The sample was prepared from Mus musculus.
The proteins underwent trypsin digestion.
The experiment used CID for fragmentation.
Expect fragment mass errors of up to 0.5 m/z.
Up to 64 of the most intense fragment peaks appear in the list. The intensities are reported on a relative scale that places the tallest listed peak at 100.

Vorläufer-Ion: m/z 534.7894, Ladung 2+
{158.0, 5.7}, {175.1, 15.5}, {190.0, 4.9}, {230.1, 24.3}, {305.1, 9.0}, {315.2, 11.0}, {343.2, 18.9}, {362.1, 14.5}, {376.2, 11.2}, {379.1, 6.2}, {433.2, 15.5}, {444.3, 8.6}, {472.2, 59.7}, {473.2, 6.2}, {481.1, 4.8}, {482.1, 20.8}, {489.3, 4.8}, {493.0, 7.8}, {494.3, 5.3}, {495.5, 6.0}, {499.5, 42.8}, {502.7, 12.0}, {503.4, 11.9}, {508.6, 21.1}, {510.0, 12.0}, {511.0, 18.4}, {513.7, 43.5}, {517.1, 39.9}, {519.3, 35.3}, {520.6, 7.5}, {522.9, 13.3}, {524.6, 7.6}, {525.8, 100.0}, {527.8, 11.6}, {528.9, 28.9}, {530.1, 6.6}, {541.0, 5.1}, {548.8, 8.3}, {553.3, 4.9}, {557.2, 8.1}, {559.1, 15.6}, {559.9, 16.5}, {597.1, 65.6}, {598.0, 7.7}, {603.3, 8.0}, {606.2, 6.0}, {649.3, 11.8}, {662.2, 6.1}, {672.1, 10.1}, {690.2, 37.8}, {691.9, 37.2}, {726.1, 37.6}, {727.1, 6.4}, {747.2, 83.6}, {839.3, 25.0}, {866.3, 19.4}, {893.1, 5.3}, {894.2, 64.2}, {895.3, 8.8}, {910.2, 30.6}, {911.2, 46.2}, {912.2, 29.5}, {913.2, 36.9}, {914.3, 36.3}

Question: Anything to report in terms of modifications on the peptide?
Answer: The answer is yes: a TMT 6/10/11-plex tag on the N-terminus.

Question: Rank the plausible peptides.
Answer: [+229.1629]-LESMGFR (confidence 98%)

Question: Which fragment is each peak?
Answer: 175.1 = y1, 379.1 = y3, 510.0 = y4, 597.1 = y5, 726.1 = y6, 343.2 = b1, 472.2 = b2, 559.1 = b3, 690.2 = b4, 747.2 = b5, 894.2 = b6, 158.0 = y1-17, 493.0 = y4-17, 541.0 = b3-18, 672.1 = b4-18, 315.2 = a1, 444.3 = a2, 662.2 = a4, 525.8 = prec-18^2+, 473.2 = b2 iso1, 598.0 = y5 iso1, 727.1 = y6 iso1, 895.3 = b6 iso1